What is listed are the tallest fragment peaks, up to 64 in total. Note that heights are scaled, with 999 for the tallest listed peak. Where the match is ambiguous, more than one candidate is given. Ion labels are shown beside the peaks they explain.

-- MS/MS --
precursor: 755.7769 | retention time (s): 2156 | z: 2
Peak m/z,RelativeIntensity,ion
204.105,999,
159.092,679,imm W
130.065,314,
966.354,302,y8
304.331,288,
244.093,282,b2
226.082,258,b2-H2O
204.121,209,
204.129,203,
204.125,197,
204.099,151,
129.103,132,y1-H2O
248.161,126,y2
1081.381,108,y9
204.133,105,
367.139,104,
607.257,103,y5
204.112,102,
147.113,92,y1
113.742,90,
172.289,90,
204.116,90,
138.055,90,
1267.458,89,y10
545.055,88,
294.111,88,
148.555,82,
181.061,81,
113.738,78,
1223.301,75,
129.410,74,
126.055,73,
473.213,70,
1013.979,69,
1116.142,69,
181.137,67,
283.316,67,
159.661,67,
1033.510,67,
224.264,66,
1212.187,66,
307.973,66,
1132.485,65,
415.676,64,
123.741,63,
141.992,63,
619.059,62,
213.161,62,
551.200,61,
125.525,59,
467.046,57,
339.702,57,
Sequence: ENWDDEDEDDTK (0.99)
Mods: none
Monoisotopic mass: 1509.5379 Da
Precursor error: +0.9 ppm
Intensity explained: 30%
Cleavages seen: 6 of 11
Neutral mass: 1509.539 Da
Residues the ladder does not order: E1-N2, D5-D7, E8-D10

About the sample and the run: The proteins were cleaved with trypsin. Analysis was carried out on Q Exactive.